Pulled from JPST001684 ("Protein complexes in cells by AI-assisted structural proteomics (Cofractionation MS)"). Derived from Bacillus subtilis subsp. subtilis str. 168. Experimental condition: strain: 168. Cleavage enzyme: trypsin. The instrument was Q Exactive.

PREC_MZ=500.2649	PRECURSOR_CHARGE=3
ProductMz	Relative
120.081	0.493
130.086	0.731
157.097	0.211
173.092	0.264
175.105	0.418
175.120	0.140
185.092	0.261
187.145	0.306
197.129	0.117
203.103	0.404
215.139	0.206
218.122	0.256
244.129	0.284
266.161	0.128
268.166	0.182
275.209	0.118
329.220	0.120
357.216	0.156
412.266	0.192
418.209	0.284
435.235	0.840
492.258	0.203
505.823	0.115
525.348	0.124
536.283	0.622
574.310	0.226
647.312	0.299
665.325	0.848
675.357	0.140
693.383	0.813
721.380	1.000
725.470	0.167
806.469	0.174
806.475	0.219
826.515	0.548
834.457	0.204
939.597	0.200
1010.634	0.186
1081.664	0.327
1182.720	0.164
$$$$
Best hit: VNRFGFIETPYR (confidence 99%)
Modifications: none
Chemical formula: C70H103N19O18
Theoretical neutral mass: 1497.7728 Da
Share of listed intensity explained: 49%
Bonds covered: 6 of 11
Protein's organism: Bacillus subtilis
Precursor neutral mass: 1497.773 Da
Residues whose order the peaks leave open: V1-G5, P10-Y11
Marked peaks: 175.120: y1 | 435.235: y3 | 218.122: y3^2 | 536.283: y4 | 665.325: y5 | 574.310: b5 | 721.380: b6 | 834.457: b7 | 418.209: y3-17 | 647.312: y5-18 | 693.383: a6 | 806.469: a7 | 120.081: immonium F